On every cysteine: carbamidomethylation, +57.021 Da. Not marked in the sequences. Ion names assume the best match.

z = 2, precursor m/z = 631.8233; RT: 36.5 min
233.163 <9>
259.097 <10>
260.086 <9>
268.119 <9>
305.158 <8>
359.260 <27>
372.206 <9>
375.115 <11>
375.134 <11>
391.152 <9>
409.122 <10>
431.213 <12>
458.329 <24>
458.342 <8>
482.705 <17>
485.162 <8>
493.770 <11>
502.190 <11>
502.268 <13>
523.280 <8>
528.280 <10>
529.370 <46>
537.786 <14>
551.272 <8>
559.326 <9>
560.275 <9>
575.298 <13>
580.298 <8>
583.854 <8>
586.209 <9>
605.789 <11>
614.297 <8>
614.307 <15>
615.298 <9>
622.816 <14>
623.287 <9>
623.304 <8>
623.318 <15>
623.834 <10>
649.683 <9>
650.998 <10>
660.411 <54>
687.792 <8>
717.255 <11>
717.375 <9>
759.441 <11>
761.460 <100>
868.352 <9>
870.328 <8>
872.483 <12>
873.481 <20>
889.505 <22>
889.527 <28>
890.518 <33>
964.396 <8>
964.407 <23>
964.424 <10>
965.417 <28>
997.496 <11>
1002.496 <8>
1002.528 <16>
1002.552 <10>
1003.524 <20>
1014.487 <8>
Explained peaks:
y3	359.260
y4	458.329
y5	529.370
y6	660.411
y7	761.460
y8	889.527
b3	260.086
b5	502.190
y8-NH3	872.483
y9-NH3^2+	493.770
b5-NH3	485.162
b6-NH3	586.209
b7-NH3	717.255
parent-H2O^2+	622.816
parent-NH3^2+	623.304
parent-H2O^2+ M+1	623.318
Peptide call: DGSNQTMAVVLK
Estimated probability: 0.99
Elemental formula: C52H91N15O19S | Calculated monoisotopic mass: 1261.6336 Da | Mass error: -1.3 ppm | Intensity explained: 40% | Cleavages seen: 7 of 11 | From protein: Aminopeptidase (NEF87_003171, A0ABY6HTP2) | Residues: 484-495 | Species: Candidatus Lokiarchaeum | Measured neutral mass: 1261.632 Da | Stretches of unproven order: D1-S3, V10-K12

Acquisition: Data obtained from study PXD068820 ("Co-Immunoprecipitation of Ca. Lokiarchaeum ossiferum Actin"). The sample derives from Candidatus Lokiarchaeum ossiferum. Protein cleavage by trypsin. Instrument | timsTOF HT.